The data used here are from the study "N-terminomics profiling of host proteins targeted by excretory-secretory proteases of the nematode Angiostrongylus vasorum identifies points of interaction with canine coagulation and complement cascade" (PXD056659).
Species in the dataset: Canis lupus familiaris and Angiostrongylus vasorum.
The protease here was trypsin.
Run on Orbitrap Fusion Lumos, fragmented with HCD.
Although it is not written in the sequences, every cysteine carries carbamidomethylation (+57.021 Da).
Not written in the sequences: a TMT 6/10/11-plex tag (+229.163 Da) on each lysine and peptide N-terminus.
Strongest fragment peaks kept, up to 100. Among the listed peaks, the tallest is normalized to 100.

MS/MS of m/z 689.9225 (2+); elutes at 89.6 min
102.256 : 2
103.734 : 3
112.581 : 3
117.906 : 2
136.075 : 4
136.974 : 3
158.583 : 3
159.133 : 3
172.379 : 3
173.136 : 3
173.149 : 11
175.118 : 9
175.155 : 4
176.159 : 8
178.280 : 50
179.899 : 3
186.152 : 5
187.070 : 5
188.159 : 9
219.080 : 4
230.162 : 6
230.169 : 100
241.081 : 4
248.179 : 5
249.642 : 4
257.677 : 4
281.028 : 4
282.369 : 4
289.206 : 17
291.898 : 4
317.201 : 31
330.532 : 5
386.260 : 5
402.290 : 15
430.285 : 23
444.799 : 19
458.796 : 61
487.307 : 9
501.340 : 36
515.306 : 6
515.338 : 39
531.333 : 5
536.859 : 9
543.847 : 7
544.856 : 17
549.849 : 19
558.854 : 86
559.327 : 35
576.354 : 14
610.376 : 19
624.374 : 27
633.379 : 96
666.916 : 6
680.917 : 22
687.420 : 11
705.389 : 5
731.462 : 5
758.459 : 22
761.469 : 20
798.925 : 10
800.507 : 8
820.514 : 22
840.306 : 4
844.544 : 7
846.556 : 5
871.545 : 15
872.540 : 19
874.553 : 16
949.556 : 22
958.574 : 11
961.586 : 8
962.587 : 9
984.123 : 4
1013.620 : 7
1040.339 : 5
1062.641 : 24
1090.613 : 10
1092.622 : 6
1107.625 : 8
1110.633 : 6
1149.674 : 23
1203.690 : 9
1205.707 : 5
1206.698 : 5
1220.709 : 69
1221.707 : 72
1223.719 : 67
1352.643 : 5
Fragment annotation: y5+ (820.514), y6+ +E (949.556), y7+ +I (1062.641), b1+ +S (317.201), b2+ +I (430.285), b3+ +E (559.327), b4++ +K (458.796), b5++ +I (515.338), b6++ +S (558.854), b7++ +M (624.374), b6-H2O++ (549.849), a1+ (289.206), a2+ (402.290), a3+ (531.333), prec-H2O++ (680.917), internal EKIS (687.420), tag ion (230.169)
Candidate: SIEKISML, confident
Theoretical neutral mass: 1377.8307 Da
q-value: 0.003
Protein match: Prothrombin (F2, A0A8C0SEK6)
Measured neutral mass: 1377.830 Da
Termini: one end was not made by the enzyme